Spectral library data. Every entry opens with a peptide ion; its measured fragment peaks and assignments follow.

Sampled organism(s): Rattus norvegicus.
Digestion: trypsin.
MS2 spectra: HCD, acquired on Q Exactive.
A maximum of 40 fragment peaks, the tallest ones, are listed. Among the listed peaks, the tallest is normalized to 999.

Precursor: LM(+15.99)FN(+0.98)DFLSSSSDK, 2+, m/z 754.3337
(147.113, 59) "y1"
(159.092, 24)
(169.134, 62)
(175.120, 38)
(180.102, 999)
(185.165, 43)
(197.128, 98) "b2-CH4SO"
(201.124, 20) "int. LS"
(203.118, 21)
(207.112, 26)
(225.099, 25)
(233.166, 22)
(235.108, 22)
(244.100, 119)
(249.124, 23)
(261.127, 192) "b2"
(262.137, 23) "y2"
(267.116, 58) "int. M(+15.99)F-CO"
(295.110, 20) "int. M(+15.99)F"
(300.811, 31)
(344.197, 33) "b3-CH4SO"
(349.172, 29) "y3"
(378.130, 44) "int. FN(+0.98)D"
(408.194, 32) "b3"
(436.203, 44) "y4"
(523.235, 87) "y5"
(610.268, 185) "y6"
(665.795, 30)
(722.332, 27) "p-CH4SO^2+"
(723.353, 75) "y7"
(831.409, 29)
(870.419, 120) "y8"
(915.452, 201)
(985.448, 76)
(1025.489, 25)
(1028.531, 37)
(1083.464, 27)
(1100.471, 216) "y10"
(1229.529, 46) "y11-H2O"
(1247.542, 455) "y11"
Estimated probability: 99%

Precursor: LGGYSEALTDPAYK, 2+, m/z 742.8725
(143.118, 115) "a2"
(145.097, 120)
(147.113, 361) "y1"
(158.092, 126)
(159.092, 149)
(171.113, 218) "b2"
(173.093, 113)
(175.120, 293)
(183.150, 118)
(186.088, 186)
(193.098, 223)
(201.123, 118)
(226.120, 131)
(228.135, 361) "b3"
(240.099, 162)
(251.103, 106) "int. YS"
(261.157, 104)
(283.146, 252)
(300.813, 118)
(302.150, 368)
(310.177, 300) "y2"
(363.202, 362) "y3-H2O"
(470.330, 104)
(472.278, 159)
(478.266, 999) "y4"
(588.262, 133)
(593.295, 137) "y5"
(692.294, 115)
(694.333, 288) "y6"
(788.365, 115)
(807.422, 248) "y7"
(878.463, 374) "y8"
(1001.456, 470)
(1007.503, 200) "y9"
(1031.497, 125)
(1033.474, 146)
(1094.533, 477) "y10"
(1132.525, 106)
(1164.509, 286)
(1311.603, 106)
Estimated probability: 90%

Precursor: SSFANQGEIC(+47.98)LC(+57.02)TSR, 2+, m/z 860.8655
(147.113, 23)
(158.093, 25) "y1-NH3"
(175.119, 159) "y1"
(212.705, 30)
(219.114, 26) "int. FA"
(243.109, 34) "int. NQ"
(245.127, 18) "y2-NH3"
(262.151, 379) "y2"
(292.230, 17)
(300.788, 20)
(304.129, 188) "b3-H2O"
(315.130, 25) "int. QGE"
(322.139, 105) "b3"
(333.154, 25) "int. FAN"
(363.198, 361) "y3"
(375.163, 26) "b4-H2O"
(393.179, 47) "b4"
(414.209, 69)
(429.172, 17) "int. NQGE"
(462.200, 32) "int. LC(+57.02)TS"
(472.193, 17)
(489.211, 18) "b5-H2O"
(490.191, 39) "b5-NH3"
(505.219, 46) "y4-H2O"
(507.218, 41) "b5"
(523.161, 18)
(523.229, 999) "y4"
(600.237, 18)
(618.247, 26) "b6-NH3"
(635.277, 27) "b6"
(636.312, 267) "y5"
(769.291, 21) "y6-H2O"
(787.304, 113) "y6"
(804.316, 25) "b8-NH3"
(900.388, 51) "y7"
(934.427, 29) "b9"
(935.414, 25)
(1086.451, 24) "y9"
(1196.506, 21) "y10-H2O"
(1409.649, 18)
Estimated probability: 90%

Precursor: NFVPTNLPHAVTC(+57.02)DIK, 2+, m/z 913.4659
(147.113, 97) "y1"
(162.853, 39)
(175.087, 40)
(175.119, 72)
(217.098, 69)
(234.124, 717) "a2"
(260.197, 165) "y2"
(262.119, 799) "b2"
(295.139, 42) "int. PTN-H2O"
(300.815, 45)
(302.150, 73)
(313.150, 185) "int. PTN"
(343.175, 72) "b3-H2O"
(344.160, 92) "b3-NH3"
(361.187, 558) "b3"
(398.241, 106)
(426.236, 109) "int. PTNL"
(535.254, 39) "y4"
(636.300, 100) "y5"
(731.378, 59)
(733.377, 249) "y13^2+"
(735.369, 64) "y6"
(781.328, 63)
(782.905, 50) "y14^2+"
(806.406, 80) "y7"
(830.449, 92)
(894.415, 70)
(943.468, 57) "y8"
(967.461, 52)
(1040.517, 667) "y9"
(1153.605, 72) "y10"
(1206.547, 172)
(1207.572, 80)
(1267.638, 56) "y11"
(1319.631, 99)
(1447.731, 71) "y13-H2O"
(1448.707, 72) "y13-NH3"
(1465.745, 999) "y13"
(1466.170, 39)
(1467.728, 43)
Estimated probability: 99%

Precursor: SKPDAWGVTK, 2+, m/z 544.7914
(145.772, 33)
(147.112, 115) "y1"
(171.113, 70)
(175.118, 83)
(198.124, 159) "b2-H2O"
(199.109, 50) "b2-NH3"
(213.087, 77) "int. PD"
(214.169, 46)
(216.134, 407) "b2"
(234.123, 37)
(235.844, 37)
(248.160, 87) "y2"
(251.150, 87)
(284.123, 66) "int. PDA"
(293.498, 48)
(404.250, 112) "y4"
(442.207, 47)
(527.225, 85) "int. PDAWG"
(590.332, 79) "y5"
(598.300, 58)
(626.293, 85) "int. PDAWGV"
(661.364, 147) "y6"
(724.202, 44)
(727.337, 67)
(776.391, 107) "y7"
(837.391, 41)
(873.447, 999) "y8"
(1028.022, 45)
Estimated probability: 99%